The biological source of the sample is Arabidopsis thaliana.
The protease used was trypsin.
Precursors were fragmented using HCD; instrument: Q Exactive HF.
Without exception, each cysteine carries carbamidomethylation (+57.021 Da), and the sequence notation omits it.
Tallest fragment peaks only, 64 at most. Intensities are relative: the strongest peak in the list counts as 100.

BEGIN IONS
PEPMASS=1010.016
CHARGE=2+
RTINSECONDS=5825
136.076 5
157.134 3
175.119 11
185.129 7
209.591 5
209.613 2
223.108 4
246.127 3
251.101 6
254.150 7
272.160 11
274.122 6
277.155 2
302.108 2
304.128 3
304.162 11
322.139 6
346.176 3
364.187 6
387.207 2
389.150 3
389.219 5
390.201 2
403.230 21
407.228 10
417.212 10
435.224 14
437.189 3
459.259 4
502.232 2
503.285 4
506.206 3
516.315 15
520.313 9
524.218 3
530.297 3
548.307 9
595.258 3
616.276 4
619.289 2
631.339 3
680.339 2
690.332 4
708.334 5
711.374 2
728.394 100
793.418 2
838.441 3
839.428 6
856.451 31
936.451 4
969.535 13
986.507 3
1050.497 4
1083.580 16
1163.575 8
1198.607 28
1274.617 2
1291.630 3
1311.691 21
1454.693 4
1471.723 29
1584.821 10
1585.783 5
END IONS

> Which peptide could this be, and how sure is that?
LASYLCLDNLQPDIVER 99%

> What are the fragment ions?
immonium Y 136.08
a2 157.13
y1 175.12
b2 185.13
internal SY-28 223.11
internal LC-28 246.13
internal SY 251.10
b3-18 254.15
b3 272.16
internal LC 274.12
internal YL 277.16
internal ASY-18 304.13
y2 304.16
internal ASY 322.14
internal SYL-18 346.18
internal SYL 364.19
internal LCL 387.21
internal CLD 389.15
y3 403.23
a4 407.23
b4-18 417.21
b4 435.22
internal YLC 437.19
internal LCLD 502.23
y4 516.32
a5 520.31
internal SYLC 524.22
b5-18 530.30
b5 548.31
y5 631.34
a6 680.34
b6-18 690.33
b6 708.33
y6-17 711.37
y6 728.39
y7-18 838.44
y7-17 839.43
y7 856.45
b8 936.45
y8 969.54
b9 1050.50
y9 1083.58
b10 1163.58
y10 1198.61
b11-17 1274.62
b11 1291.63
y11 1311.69
y12-17 1454.69
y12 1471.72

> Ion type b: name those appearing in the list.
b2, b3, b4, b5, b6, b8, b9, b10 and b11.